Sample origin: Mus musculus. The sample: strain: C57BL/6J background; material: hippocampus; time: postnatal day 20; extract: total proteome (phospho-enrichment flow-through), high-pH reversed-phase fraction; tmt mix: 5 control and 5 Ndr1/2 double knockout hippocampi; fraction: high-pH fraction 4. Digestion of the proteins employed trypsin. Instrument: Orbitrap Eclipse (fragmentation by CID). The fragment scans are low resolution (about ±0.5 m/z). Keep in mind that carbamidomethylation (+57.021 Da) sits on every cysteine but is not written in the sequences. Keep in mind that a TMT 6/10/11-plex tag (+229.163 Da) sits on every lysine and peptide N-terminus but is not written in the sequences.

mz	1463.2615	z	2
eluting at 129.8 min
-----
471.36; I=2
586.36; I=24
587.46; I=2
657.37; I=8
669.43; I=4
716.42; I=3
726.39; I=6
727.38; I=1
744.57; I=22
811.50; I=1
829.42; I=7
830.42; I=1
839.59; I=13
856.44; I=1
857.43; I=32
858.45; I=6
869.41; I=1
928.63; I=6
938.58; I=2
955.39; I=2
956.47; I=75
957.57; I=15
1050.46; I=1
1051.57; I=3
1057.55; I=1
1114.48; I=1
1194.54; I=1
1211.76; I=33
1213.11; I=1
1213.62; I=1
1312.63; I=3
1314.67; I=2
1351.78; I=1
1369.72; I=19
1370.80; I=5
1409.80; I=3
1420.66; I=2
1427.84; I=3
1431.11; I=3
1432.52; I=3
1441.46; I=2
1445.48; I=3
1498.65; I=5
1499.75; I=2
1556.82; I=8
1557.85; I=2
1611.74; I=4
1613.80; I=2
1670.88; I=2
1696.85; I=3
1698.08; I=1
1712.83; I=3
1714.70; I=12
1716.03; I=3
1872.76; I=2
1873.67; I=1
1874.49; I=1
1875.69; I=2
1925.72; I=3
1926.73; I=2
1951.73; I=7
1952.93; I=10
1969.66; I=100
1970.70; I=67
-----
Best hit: LQDASLVPCTLEGTPGTSAELNLGPR
Match confidence: confident
Mods: only the fixed ones; Molecular formula: C122[13C]4H210N33[15N]O43S; Monoisotopic mass: 2924.5116 Da; Mass error: -1.1 ppm; Intensity explained: 87%; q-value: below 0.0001; Protein: RELT-like protein 2 (Rell2, Q8BRJ3); Position in protein: 242-267; Protein's organism: Mus musculus
Assigned peaks:
471.36 → b2
586.36 → b3
587.46 → b3 iso1
657.37 → b4
669.43 → y6
716.42 → a5
726.39 → b5-H2O
744.57 → b5
829.42 → a6
839.59 → b6-H2O
857.43 → b6
858.45 → b6 iso1
869.41 → y8
956.47 → y9 or b7
1057.55 → y10
1211.76 → y12
1213.62 → b9
1312.63 → y13
1314.67 → b10
1369.72 → y14
1370.80 → y14 iso1
1409.80 → b11-H2O
1427.84 → b11
1498.65 → y15
1499.75 → y15 iso1
1556.82 → b12
1557.85 → b12 iso1
1611.74 → y16
1613.80 → b13
1696.85 → b14-H2O
1712.83 → y17
1714.70 → b14
1952.93 → b17-NH3 or y19-NH3
1969.66 → y19
1970.70 → y19 iso1